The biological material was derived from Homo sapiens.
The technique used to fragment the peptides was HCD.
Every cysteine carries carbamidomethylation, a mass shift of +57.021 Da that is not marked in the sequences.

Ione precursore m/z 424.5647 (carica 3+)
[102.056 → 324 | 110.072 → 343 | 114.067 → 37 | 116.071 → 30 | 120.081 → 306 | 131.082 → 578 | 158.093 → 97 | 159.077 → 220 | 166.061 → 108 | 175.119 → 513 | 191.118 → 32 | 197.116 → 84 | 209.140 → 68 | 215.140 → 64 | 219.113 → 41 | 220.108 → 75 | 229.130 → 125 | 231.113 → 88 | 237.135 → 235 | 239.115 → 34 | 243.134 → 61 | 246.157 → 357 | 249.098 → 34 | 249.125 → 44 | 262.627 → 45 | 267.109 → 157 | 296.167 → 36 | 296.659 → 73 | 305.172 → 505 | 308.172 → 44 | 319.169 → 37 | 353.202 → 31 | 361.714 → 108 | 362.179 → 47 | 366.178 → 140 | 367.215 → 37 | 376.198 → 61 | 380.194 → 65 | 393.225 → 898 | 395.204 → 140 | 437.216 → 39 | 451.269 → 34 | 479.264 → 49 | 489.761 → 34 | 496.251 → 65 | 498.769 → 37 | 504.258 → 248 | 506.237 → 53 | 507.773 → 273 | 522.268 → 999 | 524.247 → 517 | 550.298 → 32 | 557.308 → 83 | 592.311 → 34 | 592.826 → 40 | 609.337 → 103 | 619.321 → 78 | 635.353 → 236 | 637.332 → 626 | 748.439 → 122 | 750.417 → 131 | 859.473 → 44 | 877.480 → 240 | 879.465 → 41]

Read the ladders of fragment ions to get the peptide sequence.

The precursor ion at m/z 424.5647 carries charge 3+, so its neutral mass is 1270.672 Da.

Start at 19.018 (water plus a proton) and follow the y series from the C-terminus:
y1 175.119: +156.101 = R
y2 246.157: +71.038 = A
y3 393.225: +147.068 = F
y4 522.268: +129.043 = E
y5 635.353: +113.085 = L/I
y6 748.439: +113.086 = L/I
y7 877.480: +129.041 = E
Mass difference, last y ion to MH+: 394.20 = residues not identified by this step

b series (read from the N-terminus; start 1.007, a proton):
b2 159.077: +158.070 = maybe A + S, or G + T; order not shown
b4 395.204: +236.127 = maybe H + V; order not shown
b5 524.247: +129.043 = E
b6 637.332: +113.085 = L/I
b7 750.417: +113.085 = L/I
b8 879.465: +129.048 = E
End of the b ladder to MH+ - H2O: 374.20 = residues not identified by this step

Putting the steps together: [gap 158.070][gap 236.127]ELLEFAR. This is not a full sequence. L is written for L/I.

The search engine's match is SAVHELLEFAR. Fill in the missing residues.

SA weighs 158.069, for the gap of 158.070.
VH weighs 236.127, for the gap of 236.127.
Whole peptide: calculated 1270.667 Da, measured 1270.672.

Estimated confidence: 99%
Assignments:
* 102.056 = imm(E)
* 110.072 = imm(H)
* 120.081 = imm(F)
* 131.082 = a2
* 158.093 = y1-17
* 159.077 = b2
* 175.119 = y1
* 191.118 = int. FA-28
* 197.116 = y3^2+
* 209.140 = int. VH-28
* 215.140 = int. EL-28
* 219.113 = int. FA
* 229.130 = y2-17
* 237.135 = int. VH
* 239.115 = int. HE-28
* 243.134 = int. EL
* 246.157 = y2
* 249.098 = int. HE-18
* 262.627 = b5^2+
* 267.109 = int. HE
* 308.172 = int. AVH
* 319.169 = b6^2+
* 366.178 = int. VHE
* 376.198 = y3-17
* 380.194 = int. HEL
* 393.225 = y3
* 395.204 = b4
* 437.216 = int. AVHE
* 479.264 = int. VHEL
* 496.251 = a5
* 498.769 = y8-18^2+
* 504.258 = y4-18
* 506.237 = b5-18
* 507.773 = y8^2+
* 522.268 = y4
* 524.247 = b5
* 557.308 = y9^2+
* 592.826 = y10^2+
* 609.337 = a6
* 619.321 = b6-18
* 635.353 = y5
* 637.332 = b6
* 748.439 = y6
* 750.417 = b7
* 859.473 = y7-18
* 877.480 = y7
* 879.465 = b8